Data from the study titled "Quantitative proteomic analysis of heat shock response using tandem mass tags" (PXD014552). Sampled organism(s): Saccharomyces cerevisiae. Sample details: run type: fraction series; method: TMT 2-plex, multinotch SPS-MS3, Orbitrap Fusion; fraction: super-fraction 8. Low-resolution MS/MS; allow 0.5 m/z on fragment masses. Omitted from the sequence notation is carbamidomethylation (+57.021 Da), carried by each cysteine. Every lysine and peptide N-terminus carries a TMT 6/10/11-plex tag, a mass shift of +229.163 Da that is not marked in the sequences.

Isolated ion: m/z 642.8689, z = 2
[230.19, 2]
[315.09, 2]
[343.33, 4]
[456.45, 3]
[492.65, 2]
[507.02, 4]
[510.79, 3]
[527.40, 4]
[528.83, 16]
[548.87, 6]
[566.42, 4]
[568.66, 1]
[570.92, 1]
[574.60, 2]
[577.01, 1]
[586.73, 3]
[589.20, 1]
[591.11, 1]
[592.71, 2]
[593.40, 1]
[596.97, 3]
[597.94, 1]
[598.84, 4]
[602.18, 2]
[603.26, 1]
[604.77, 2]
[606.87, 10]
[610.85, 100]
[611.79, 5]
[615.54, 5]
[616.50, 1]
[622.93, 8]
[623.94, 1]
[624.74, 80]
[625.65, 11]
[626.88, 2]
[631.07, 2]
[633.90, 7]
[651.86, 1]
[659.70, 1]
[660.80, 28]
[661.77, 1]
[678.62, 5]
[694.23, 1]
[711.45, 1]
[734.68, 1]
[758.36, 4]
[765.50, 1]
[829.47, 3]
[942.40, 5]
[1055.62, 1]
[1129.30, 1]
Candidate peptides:
#1 IIAPGNAM(ox)PR (95%)
Formula: C53[13C]4H98N15[15N]O15S
Precursor mass error: +0.8 ppm
Explained intensity: 34%
Protein match: Vacuolar basic amino acid transporter VSB1 (VSB1, P53273)
Organism: Saccharomyces cerevisiae
Observed mass: 1283.723 Da
Peak assignments: 758.36 (y7+), 829.47 (y8+), 942.40 (y9+), 343.33 (b1+), 456.45 (b2+), 527.40 (b3+), 624.74 (b4+), 633.90 (precursor-H2O++), 625.65 (b4+ iso1)